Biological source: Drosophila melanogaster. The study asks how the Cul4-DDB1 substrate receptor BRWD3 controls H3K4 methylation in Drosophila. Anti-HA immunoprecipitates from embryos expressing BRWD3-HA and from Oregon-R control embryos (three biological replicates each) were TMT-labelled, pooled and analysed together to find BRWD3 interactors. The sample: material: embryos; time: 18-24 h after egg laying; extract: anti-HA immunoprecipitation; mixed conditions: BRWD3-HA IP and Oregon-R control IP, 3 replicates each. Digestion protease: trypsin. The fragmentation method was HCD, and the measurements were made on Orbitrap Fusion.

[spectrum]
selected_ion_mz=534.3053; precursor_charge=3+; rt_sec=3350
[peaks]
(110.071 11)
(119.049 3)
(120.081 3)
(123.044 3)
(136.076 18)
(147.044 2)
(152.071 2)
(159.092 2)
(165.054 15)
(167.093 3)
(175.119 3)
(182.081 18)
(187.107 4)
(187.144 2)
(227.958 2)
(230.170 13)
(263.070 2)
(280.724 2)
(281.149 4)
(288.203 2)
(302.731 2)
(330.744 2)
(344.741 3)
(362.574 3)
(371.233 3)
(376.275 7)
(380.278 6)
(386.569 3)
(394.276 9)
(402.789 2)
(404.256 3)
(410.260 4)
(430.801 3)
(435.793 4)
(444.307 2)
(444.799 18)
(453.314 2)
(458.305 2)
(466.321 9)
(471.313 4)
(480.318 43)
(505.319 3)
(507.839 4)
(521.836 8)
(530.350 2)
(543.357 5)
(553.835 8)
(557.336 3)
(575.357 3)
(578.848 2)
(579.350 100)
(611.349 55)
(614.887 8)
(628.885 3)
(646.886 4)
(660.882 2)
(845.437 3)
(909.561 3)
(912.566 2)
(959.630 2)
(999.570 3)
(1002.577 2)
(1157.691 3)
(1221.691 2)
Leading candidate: [TMT6plex]-K[TMT6plex]TVTAM[Oxidation]DVVY
Confidence in the match: 0.99
Modified residues: a TMT 6/10/11-plex tag on the N-terminus, a TMT 6/10/11-plex tag on K1 and oxidation on M6
Precursor error: -0.4 ppm
Explained intensity: 43%
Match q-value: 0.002
Protein match: Histone H4 (His4, P84040)
Observed mass: 1599.894 Da
Peak annotations: 611.349 -> b7++ | 480.318 -> b5++ | 444.799 -> b4++ | 182.081 -> y1+ | 136.076 -> Imm-Y | 230.170 -> tag ion | 394.276 -> b3++ | 553.835 -> b6++ | 471.313 -> b5-H2O++ | 281.149 -> y2+ | 435.793 -> b4-H2O++ | 1157.691 -> b7-CH4SO+ | 344.741 -> b2++ | 959.630 -> b5+ | 660.882 -> b8++ | 1221.691 -> b7+